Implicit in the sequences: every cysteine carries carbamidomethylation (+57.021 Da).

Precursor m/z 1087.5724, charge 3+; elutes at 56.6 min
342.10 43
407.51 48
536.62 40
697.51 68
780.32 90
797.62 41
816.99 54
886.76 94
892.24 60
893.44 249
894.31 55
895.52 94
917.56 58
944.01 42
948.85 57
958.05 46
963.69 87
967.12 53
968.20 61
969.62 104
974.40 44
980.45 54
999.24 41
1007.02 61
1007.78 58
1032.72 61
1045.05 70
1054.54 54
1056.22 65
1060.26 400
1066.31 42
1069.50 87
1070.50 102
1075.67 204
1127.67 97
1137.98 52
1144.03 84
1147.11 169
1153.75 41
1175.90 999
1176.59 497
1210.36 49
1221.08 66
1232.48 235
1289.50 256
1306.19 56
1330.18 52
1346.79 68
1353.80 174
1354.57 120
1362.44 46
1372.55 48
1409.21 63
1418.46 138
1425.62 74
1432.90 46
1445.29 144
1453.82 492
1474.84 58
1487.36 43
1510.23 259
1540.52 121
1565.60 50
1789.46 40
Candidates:
- QLIAQENLPM[Oxidation]FGICLGHQLISLAGGATTYK: secure, 99%
Molecular formula: C145H234N38O43S2
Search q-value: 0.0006
Measured neutral mass: 3259.695 Da
Order not shown by the fragments: Q1-L2, Q5-E6, M10-F11, G12-I13, C14-I20, S21-T27, T28-K30
Fragment annotation: b7-NH3 = 780.32 | y17-H2O++ = 886.76 | b8-NH3 = 893.44 | b8-NH3 13C = 894.31 | y17++ = 895.52 | y27-H2O+++ = 963.69 | y27+++ = 969.62 | y19++ = 980.45 | y21++ = 1127.67 | b20++ = 1147.11 | y22++ = 1175.90 | y23++ = 1232.48 | y24++ = 1289.50 | y26-H2O++ = 1409.21 | y26++ = 1418.46 | b27++ = 1425.62 | y27++ = 1453.82 | y28++ = 1510.23

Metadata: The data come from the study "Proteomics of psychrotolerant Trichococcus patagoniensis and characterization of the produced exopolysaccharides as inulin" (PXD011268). Species of origin: Trichococcus patagoniensis. The digestion used trypsin. These are CID spectra acquired on LTQ Orbitrap. Expect fragment mass errors of up to 0.5 m/z.